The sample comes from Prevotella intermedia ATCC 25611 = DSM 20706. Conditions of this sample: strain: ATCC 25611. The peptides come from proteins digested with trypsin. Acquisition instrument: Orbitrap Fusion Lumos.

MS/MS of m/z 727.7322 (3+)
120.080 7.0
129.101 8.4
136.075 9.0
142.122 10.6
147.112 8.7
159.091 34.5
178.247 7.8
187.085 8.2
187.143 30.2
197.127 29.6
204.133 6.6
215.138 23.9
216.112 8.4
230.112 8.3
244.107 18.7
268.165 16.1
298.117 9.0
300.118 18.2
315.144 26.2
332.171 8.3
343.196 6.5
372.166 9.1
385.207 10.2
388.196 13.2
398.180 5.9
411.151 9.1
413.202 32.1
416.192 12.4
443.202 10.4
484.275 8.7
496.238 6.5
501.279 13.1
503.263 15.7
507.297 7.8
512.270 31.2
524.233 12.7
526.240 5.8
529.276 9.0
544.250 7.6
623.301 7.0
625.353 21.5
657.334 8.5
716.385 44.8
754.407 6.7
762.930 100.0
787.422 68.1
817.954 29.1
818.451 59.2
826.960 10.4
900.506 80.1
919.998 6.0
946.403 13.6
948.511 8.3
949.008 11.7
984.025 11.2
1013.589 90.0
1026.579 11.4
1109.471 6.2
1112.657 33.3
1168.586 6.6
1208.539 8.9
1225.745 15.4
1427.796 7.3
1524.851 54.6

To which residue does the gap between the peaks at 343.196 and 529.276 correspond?
The spacing comes out at 186.080. That corresponds to tryptophan (W), residue mass 186.079.

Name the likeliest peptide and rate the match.
1. ITAGWQPSDLVIIAGRPAMGK (0.99)

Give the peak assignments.
762.930 y15^2 | 1013.589 y10 | 900.506 y9 | 787.422 y8 | 818.451 y16-NH3^2 | 1524.851 y15 | 716.385 y7 | 159.091 imm. W | 1112.657 y11 | 413.202 int. PSDL | 512.270 int. PSDLV | 187.143 a2 | 197.127 b2-H2O | 817.954 y16-H2O^2 | 315.144 int. WQ | 215.138 b2 | 625.353 int. PSDLVI | 244.107 int. GW | 300.118 int. PSD | 268.165 b3-H2O | 503.263 y5 | 1225.745 y12 | 501.279 a5 | 416.192 int. TAGW | 949.008 y18^2 iso1 | 984.025 y19^2 | 826.960 y16^2 | 443.202 int. AGWQ | 372.166 int. GWQ | 529.276 b5 | 147.112 y1 | 657.334 b6 | 129.101 y1-H2O | 216.112 int. GW-CO | 948.511 y18^2 | 230.112 int. TAG | 507.297 y10^2 | 1427.796 y14 | 204.133 y2 | 1168.586 b11 | 343.196 b4 | 919.998 y17^2

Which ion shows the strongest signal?
Identity of m/z 762.930: y15^2 - the last 15 residues (PSDLVIIAGRPAMGK), charge 2+.